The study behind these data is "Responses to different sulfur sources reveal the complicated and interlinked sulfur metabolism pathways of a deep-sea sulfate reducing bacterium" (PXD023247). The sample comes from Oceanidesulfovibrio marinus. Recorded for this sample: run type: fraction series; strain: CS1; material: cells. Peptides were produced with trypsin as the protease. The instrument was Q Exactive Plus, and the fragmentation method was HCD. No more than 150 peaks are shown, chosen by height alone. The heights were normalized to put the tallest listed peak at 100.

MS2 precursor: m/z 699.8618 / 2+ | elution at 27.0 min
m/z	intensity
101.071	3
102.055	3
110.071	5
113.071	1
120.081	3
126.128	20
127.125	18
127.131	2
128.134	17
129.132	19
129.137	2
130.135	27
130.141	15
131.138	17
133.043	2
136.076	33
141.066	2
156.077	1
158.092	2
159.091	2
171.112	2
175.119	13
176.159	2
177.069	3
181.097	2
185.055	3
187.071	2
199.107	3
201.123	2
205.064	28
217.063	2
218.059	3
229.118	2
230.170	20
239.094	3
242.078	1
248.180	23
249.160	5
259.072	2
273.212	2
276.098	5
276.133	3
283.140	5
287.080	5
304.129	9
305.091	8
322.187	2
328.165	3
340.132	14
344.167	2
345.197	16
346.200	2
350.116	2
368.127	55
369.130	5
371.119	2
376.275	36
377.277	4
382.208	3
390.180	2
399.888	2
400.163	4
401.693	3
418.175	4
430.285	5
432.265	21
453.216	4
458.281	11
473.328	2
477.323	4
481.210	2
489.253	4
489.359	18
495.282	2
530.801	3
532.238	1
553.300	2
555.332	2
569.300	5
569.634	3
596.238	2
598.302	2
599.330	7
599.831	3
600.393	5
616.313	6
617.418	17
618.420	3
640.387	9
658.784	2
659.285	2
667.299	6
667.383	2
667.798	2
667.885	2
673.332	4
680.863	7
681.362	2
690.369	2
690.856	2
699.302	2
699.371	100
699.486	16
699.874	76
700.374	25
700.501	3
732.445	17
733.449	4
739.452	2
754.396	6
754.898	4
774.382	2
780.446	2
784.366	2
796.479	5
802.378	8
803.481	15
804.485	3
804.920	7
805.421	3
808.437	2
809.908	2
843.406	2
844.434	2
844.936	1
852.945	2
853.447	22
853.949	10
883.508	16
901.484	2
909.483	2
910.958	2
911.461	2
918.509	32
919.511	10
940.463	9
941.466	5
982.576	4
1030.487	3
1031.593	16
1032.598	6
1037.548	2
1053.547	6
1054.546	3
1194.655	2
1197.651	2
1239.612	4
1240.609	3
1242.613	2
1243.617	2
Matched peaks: {"376.275": "y1 +K[TMT6plex]", "489.359": "y2 +L", "617.418": "y3 +Q", "732.445": "y4 +D", "803.481": "y5 +A", "918.509": "y6 +D", "1031.593": "y7 +I", "1194.655": "y8 +Y", "205.064": "b2 +M[Oxidation]G", "368.127": "b3 +Y", "481.210": "b4 +I", "596.238": "b5 +D", "600.393": "y3-NH3", "901.484": "y6-NH3", "141.066": "b2-CH4SO", "304.129": "b3-CH4SO", "350.116": "b3-H2O", "532.238": "b5-CH4SO", "177.069": "a2", "340.132": "a3", "453.216": "a4", "690.856": "prec-H2O++", "187.071": "DA internal", "201.123": "ID-CO internal", "229.118": "ID internal", "101.071": "imm Q", "136.076": "imm Y", "230.170": "whole tag", "126.128": "reporter ion", "127.125": "reporter ion", "127.131": "reporter ion", "128.134": "reporter ion", "129.132": "reporter ion", "129.137": "reporter ion", "130.135": "reporter ion", "130.141": "reporter ion", "131.138": "reporter ion", "369.130": "b3 isotope", "377.277": "y1 isotope", "618.420": "y3 isotope", "733.449": "y4 isotope", "804.485": "y5 isotope", "919.511": "y6 isotope", "1032.598": "y7 isotope"}
Putative peptide: M[Oxidation]GYIDADQLK[TMT6plex]
Estimated probability: 0.99
Modifications: oxidation on M1 and a TMT 6/10/11-plex tag on K10
Calculated monoisotopic mass: 1397.7064 Da
Share of listed intensity explained: 44%
Backbone bonds with an ion: 8 of 9
Protein's organism: Oceanidesulfovibrio marinus
Measured neutral mass: 1397.709 Da